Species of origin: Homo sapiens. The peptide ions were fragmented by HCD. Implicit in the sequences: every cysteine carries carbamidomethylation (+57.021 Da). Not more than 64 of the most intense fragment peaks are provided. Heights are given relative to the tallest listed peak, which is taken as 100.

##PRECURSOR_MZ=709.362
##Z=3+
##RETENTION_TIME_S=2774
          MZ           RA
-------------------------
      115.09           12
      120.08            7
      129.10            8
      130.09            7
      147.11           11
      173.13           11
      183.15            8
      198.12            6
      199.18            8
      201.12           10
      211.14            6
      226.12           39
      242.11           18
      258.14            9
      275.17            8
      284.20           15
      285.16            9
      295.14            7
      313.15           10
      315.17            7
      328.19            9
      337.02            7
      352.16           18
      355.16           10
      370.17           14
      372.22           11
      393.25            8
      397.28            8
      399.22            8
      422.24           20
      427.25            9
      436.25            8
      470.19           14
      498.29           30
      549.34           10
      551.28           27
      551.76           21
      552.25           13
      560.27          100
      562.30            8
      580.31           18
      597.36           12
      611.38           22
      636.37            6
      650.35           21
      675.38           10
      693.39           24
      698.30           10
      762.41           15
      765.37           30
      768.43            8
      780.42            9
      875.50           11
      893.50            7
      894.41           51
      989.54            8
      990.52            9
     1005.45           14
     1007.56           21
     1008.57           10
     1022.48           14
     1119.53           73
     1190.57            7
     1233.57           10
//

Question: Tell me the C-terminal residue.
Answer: K (lysine).

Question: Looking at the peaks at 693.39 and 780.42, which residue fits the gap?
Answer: Measured gap 87.03 versus residue mass 87.03: a match to serine (S).

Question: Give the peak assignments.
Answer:
560.27 → y9++
1119.53 → y9
894.41 → y7
226.12 → internal PQ
765.37 → y6
551.28 → y4
693.39 → b8
551.76 → y9-NH3++
650.35 → y5
1007.56 → b11
422.24 → y3
352.16 → b5-H2O
580.31 → b7
242.11 → b3
762.41 → b9-H2O
1005.45 → y8-NH3
370.17 → b5
1022.48 → y8
470.19 → internal PQED
147.11 → y1
173.13 → internal LS-CO
875.50 → b10-H2O
313.15 → b4
675.38 → b8-H2O
549.34 → internal PAGPIL
201.12 → internal LS
698.30 → internal PQEDVE
1233.57 → y10
355.16 → internal PQE
780.42 → b9
990.52 → b11-NH3
258.14 → y2-NH3
285.16 → a4
275.17 → y2
562.30 → b7-H2O
129.10 → y1-H2O
989.54 → b11-H2O
183.15 → internal PI-CO
436.25 → internal PAGPI
130.09 → y1-NH3
120.08 → imm F
893.50 → b10
295.14 → b4-H2O
315.17 → internal SLN
211.14 → internal PI
198.12 → internal PQ-CO

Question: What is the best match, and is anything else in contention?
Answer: SGPAGPILSLNPQEDVEFQK (0.99)

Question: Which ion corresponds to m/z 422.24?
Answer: Identity of m/z 422.24: y3 - the last 3 residues (FQK), charge 1+.

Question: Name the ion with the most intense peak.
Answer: m/z 560.27, ion y9++, the last 9 residues (PQEDVEFQK), charge 2+.

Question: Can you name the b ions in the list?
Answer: b3, b4, b5, b7, b8, b9, b10 and b11.

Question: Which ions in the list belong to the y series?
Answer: y1, y2, y3, y4, y5, y6, y7, y8, y9 and y10.